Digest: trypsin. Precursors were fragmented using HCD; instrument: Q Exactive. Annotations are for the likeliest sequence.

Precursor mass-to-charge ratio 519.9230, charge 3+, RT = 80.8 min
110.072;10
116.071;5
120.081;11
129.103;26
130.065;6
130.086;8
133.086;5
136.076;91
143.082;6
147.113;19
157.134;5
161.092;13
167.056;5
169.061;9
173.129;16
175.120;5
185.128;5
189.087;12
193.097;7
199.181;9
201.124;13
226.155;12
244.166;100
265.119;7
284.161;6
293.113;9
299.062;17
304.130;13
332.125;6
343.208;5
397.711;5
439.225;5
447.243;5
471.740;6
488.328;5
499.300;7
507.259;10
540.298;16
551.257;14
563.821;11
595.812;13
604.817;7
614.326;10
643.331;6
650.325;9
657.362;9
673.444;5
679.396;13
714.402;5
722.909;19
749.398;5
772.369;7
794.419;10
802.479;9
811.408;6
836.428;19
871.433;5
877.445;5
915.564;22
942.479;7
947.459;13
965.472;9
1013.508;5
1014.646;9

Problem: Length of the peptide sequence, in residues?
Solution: Number of residues: 14.

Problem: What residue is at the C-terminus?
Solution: Lysine, K.

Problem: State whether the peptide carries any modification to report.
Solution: No, nothing to report.

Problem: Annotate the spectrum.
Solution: y1 +K (147.11), y2 +P (244.17), y6 (657.36), y7 +H (794.42), y7++ (397.71), y8++ +V (447.24), y10++ +SV (540.30), y11++ +E (604.82), y1-H2O (129.10), y1-NH3 (130.09), y2-H2O (226.16), y11-H2O++ (595.81), b2-H2O (169.06), b3-H2O (332.13), Imm-H (110.07), Imm-Y (136.08)

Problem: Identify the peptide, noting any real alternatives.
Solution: EGYESVVHALNDPK - confident

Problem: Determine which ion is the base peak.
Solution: m/z 244.166 represents y2, namely the last 2 residues (PK), charge 1+.

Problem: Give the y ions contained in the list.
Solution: y1, y2, y6, y7, y8, y10 and y11.

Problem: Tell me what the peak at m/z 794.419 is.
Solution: Peak m/z 794.419 -> y7: the last 7 residues (HALNDPK), charge 1+.